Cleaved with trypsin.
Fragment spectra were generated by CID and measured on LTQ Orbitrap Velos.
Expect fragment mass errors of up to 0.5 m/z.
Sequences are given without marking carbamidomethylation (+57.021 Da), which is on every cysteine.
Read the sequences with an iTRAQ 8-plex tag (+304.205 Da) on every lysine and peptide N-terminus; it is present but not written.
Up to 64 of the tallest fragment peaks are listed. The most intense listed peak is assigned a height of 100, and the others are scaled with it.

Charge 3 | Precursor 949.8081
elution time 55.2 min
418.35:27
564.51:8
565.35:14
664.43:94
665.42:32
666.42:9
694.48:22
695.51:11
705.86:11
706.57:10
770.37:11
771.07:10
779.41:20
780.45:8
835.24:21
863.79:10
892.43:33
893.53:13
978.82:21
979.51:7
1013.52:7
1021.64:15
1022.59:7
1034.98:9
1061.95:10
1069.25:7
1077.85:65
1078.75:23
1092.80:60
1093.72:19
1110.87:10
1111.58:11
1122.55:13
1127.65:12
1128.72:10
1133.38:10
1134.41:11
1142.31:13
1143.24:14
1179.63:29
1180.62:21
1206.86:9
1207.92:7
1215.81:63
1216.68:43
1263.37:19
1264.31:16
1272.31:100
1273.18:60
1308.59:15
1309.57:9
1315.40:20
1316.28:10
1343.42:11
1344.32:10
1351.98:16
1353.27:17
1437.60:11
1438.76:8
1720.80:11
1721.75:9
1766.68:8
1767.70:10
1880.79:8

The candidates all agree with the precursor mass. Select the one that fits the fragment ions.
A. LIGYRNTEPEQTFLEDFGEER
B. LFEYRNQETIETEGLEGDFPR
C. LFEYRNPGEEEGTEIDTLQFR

Candidate C: LFEYRNPGEEEGTEIDTLQFR. Per candidate, the matched b and y ions number 8 for A, 12 for B and 27 for C.

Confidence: 0.99
Peak labels: y(5) = 664.43, y(6) = 779.41, y(7) = 892.43, y(8) = 1021.64, y(9) = 1122.55, y(10) = 1179.63, y(11) = 1308.59, y(12) = 1437.60, y(15) = 1720.80, y(18)²⁺ = 1077.85, y(19)²⁺ = 1142.31, y(20)²⁺ = 1215.81, b(1) = 418.35, b(2) = 565.35, b(3) = 694.48, b(5) = 1013.52, b(6) = 1127.65, b(6)²⁺ = 564.51, b(9)²⁺ = 705.86, b(10)²⁺ = 770.37, b(11)²⁺ = 835.24, b(12)²⁺ = 863.79, b(14)²⁺ = 978.82, b(15)²⁺ = 1034.98, b(16)²⁺ = 1092.80, b(17)²⁺ = 1143.24, y(18)-NH3²⁺ = 1069.25, y(5) 13C = 665.42, b(3) 13C = 695.51, y(6) 13C = 780.45, y(7) 13C = 893.53, y(8) 13C = 1022.59, b(6) 13C = 1128.72, y(10) 13C = 1180.62, y(11) 13C = 1309.57, y(12) 13C = 1438.76, y(15) 13C = 1721.75